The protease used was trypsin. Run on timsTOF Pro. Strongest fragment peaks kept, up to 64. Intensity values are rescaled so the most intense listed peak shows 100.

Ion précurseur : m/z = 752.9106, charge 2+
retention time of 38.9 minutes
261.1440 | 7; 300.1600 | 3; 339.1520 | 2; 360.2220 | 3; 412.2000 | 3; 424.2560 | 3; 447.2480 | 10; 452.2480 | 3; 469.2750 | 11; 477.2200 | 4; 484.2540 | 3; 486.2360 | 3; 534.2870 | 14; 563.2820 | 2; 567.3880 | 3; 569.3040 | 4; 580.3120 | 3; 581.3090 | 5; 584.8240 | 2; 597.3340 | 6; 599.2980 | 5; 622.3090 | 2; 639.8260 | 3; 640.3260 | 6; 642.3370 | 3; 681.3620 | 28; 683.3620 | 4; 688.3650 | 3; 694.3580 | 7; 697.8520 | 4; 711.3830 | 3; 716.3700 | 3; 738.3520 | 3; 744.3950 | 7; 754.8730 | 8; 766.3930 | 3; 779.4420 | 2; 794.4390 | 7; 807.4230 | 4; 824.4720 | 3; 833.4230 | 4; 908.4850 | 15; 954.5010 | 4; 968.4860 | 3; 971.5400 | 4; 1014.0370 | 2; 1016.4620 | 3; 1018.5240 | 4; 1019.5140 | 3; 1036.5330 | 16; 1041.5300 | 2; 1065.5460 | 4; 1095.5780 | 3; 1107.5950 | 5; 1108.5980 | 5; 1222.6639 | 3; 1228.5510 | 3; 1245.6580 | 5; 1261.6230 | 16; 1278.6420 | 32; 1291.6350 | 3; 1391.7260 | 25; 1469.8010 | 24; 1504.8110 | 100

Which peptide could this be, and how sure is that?
ILGNAQNIFSSVNK, probability 0.99

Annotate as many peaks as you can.
360.2220: y3, 447.2480: y4, 452.2480: b5-NH3, 469.2750: b5, 534.2870: y5, 580.3120: b6-NH3, 597.3340: b6, 639.8260: y12²⁺, 681.3620: y6, 694.3580: b7-NH3, 711.3830: b7, 744.3950: p-NH3²⁺, 794.4390: y7, 807.4230: b8-NH3, 824.4720: b8, 908.4850: y8, 954.5010: b9-NH3, 971.5400: b9, 1018.5240: y9-H2O, 1019.5140: y9-NH3, 1036.5330: y9, 1041.5300: b10-NH3, 1107.5950: y10, 1108.5980: y10 M+1, 1261.6230: y12-NH3, 1278.6420: y12, 1391.7260: y13, 1504.8110: p

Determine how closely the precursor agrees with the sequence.
From the calculated m/z, 752.9095, an error of +1.4 ppm follows.

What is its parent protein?
argininosuccinate synthase (SAMN05444388_104145, A0A1M5MEG3), residues 380 to 393.

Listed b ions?
b5, b6, b7, b8 and b9.